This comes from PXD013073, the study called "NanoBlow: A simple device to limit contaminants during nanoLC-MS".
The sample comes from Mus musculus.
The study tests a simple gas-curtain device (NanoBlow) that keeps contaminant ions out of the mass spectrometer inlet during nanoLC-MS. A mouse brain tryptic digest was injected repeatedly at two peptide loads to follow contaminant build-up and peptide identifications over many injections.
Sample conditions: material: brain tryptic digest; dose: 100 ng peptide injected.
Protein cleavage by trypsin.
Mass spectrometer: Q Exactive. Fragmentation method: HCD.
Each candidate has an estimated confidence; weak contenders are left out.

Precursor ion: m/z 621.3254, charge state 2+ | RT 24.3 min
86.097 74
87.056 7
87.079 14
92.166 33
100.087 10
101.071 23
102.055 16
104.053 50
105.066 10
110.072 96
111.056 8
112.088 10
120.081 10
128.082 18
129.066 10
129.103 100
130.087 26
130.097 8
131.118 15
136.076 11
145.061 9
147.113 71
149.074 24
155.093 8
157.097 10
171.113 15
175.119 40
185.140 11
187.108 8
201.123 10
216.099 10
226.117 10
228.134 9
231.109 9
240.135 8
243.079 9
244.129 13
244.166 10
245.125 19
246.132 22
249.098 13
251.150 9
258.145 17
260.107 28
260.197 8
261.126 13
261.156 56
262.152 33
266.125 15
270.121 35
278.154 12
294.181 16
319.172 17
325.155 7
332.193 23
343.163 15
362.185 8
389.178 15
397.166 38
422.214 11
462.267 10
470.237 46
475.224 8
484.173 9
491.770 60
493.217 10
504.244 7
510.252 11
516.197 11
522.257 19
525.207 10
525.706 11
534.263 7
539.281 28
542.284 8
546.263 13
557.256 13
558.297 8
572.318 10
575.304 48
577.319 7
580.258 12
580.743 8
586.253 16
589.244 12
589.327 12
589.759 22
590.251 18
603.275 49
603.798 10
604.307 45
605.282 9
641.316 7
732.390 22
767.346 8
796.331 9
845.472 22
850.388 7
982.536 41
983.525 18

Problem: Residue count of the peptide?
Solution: Residues: 10.

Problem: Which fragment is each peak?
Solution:
  86.10 imm(L/I)
  87.06 imm(N)
  101.07 imm(Q)
  102.06 imm(E)
  104.05 imm(M)
  110.07 imm(H)
  129.10 y1-H2O
  130.09 y1-NH3
  147.11 y1
  243.08 b2-NH3
  244.13 y2-NH3
  260.11 b2
  261.16 y2
  397.17 b3
  491.77 y8++
  510.25 b4
  732.39 y6
  767.35 b6
  845.47 y7
  850.39 b7-H2O
  982.54 y8

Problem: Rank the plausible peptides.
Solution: MQHLEQTLNK (confidence 99%)